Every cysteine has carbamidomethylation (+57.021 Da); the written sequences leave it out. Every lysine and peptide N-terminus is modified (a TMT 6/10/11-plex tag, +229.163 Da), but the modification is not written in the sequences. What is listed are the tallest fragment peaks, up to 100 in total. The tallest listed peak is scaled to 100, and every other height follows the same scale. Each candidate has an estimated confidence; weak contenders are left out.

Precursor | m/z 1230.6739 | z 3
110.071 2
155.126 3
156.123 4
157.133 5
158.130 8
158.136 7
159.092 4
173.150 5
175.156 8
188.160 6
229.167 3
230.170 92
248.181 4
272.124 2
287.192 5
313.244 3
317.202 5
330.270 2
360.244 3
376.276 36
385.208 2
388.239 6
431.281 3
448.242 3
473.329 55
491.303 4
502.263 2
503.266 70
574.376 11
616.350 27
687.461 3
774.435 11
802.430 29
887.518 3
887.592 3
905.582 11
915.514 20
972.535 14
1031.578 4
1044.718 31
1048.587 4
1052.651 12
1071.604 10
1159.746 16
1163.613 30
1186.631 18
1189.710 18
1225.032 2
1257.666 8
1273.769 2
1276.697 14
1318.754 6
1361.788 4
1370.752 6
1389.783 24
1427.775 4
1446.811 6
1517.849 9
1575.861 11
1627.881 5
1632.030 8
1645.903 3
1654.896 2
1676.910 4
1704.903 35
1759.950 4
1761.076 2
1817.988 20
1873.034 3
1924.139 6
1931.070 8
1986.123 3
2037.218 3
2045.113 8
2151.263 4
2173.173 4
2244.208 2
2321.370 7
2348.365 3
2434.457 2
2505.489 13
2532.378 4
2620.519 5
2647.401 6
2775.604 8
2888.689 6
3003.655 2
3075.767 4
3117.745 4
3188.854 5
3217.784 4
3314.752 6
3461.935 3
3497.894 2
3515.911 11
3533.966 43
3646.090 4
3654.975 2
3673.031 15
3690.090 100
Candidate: SMGGKEDLIWELLNQAQEHFGKDK
Assignment confidence: 99%
Modifications: only the fixed ones
Theoretical neutral mass: 3689.0058 Da
Mass error: -1.6 ppm
Matched intensity: 38%
Organism: Homo sapiens
Neutral mass: 3689.000 Da
Fragment annotation: y1 at 376.276, y2 at 491.303, y4 at 905.582, y5 at 1052.651, y6 at 1189.710, y7 at 1318.754, y8 at 1446.811, y9 at 1517.849, y10 at 1645.903, y11 at 1759.950, y12 at 1873.034, y13 at 1986.123, b1 at 317.202, b2 at 448.242, b6 at 1048.587, b7 at 1163.613, b8 at 1276.697, b9 at 1389.783, b10 at 1575.861, b11 at 1704.903, b12 at 1817.988, b13 at 1931.070, b14 at 2045.113, b15 at 2173.173, b16 at 2244.208, b17^2 at 1186.631, b23 at 3314.752, y10-H2O at 1627.881, a9 at 1361.788, a11 at 1676.910, imm H at 110.071, imm W at 159.092, tag ion at 230.170

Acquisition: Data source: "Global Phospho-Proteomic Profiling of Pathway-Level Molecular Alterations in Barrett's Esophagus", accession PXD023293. The sample material stems from Homo sapiens. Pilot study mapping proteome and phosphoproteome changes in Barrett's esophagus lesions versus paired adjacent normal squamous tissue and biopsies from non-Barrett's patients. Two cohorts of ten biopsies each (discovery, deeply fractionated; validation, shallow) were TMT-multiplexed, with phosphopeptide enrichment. Conditions of this sample: material: esophageal biopsy; multiplexed: Barrett's esophagus, paired adjacent normal and non-Barrett's control biopsies. Digestion enzyme: trypsin. The instrument used was Q Exactive HF-X. These are deconvoluted peaks, so an ion of higher charge, the precursor included, can appear at its 1+ m/z.